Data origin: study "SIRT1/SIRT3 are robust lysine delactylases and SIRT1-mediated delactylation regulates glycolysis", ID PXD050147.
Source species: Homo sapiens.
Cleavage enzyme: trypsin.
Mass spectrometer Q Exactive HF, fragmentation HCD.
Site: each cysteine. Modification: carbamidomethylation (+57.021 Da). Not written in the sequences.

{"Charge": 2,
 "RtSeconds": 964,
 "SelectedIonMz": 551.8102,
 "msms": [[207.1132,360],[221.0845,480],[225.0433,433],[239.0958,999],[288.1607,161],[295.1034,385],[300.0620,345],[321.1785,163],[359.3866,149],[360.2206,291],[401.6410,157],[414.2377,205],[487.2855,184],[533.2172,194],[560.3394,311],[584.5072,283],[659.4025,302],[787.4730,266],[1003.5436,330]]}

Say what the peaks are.
y8 1003.5436
y4 560.3394
y5 659.4025
y3 360.2206
y6 787.4730
a3 288.1607

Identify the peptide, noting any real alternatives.
VSEQVK(+72.02)NVK
Certainty: strong, 90%

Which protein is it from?
Peptidyl-prolyl cis-trans isomerase FKBP3 (FKBP3, Q00688), residues 81 to 89.

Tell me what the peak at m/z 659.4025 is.
At m/z 659.4025: y5, corresponding to the last 5 residues (VKNVK), charge 1+.

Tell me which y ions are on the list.
y3, y4, y5, y6 and y8.